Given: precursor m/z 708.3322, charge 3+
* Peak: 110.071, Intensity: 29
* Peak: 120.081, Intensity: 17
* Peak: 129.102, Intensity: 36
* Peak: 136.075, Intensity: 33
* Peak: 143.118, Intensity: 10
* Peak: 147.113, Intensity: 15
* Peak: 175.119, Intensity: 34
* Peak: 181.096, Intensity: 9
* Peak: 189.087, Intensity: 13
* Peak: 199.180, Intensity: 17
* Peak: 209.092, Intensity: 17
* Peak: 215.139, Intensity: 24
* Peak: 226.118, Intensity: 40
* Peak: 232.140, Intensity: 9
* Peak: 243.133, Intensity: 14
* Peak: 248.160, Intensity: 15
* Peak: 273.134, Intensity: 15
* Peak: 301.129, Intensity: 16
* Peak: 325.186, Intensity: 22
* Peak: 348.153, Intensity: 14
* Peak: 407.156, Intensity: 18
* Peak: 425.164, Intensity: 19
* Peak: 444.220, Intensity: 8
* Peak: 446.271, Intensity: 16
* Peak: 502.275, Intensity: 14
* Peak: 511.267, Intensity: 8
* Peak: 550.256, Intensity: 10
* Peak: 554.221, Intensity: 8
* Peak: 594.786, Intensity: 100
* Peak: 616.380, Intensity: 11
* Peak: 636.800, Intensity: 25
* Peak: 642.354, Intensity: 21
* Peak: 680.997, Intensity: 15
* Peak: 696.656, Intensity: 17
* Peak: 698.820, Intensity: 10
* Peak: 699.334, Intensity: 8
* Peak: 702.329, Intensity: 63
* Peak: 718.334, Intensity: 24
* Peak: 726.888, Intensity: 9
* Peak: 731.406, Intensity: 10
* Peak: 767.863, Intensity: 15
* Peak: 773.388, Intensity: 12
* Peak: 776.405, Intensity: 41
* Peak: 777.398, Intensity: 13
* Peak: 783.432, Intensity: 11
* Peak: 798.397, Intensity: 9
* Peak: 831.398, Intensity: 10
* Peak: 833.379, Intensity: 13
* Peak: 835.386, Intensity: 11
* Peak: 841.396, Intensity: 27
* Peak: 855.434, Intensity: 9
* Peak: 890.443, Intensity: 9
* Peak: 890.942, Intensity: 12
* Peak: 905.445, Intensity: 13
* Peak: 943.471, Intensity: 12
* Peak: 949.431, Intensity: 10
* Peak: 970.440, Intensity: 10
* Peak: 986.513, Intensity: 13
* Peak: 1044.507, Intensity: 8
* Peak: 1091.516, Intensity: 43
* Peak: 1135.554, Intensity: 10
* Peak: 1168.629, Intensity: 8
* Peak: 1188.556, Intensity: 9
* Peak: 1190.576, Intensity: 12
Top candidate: QPDTFVYHQM(ox)EDGLLASR
Confidence in the match: 99%
Mods: oxidation on M10 | Theoretical neutral mass: 2121.9790 Da | Matched intensity: 38% | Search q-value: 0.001 | Precursor neutral mass: 2121.975 Da | Residues the ladder does not order: Q1-P2, D3-T4, Q9-E11, G13-L14, L15-S17
Peak labels: H immonium at 110.071; F immonium at 120.081; Y immonium at 136.075; y1+ at 175.119; b2-NH3+ at 209.092; b2+ at 226.118; b4-NH3+ at 425.164; y4+ at 446.271; b9-NH3++ at 550.256; y6+ at 616.380; y11++ at 636.800; precursor-H2O+++ at 702.329; y12++ at 718.334; y7+ at 731.406; y13++ at 767.863; b7-H2O+ at 833.379; y14++ at 841.396; y16++ at 949.431; b8-H2O+ at 970.440; y10+ at 1135.554

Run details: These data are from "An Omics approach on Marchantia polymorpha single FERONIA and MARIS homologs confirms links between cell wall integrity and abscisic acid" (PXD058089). The material is from Marchantia polymorpha. Conditions of this sample: run type: fraction series; material: thallus with rhizoids; pooled conditions: Tak-1, Tak-2, Mpfer-1, Mpmri-1; extract: strong cation exchange fractionation; fraction: SCX fraction 7. Enzyme: trypsin. Fragmentation by HCD; spectra measured on Q Exactive Plus.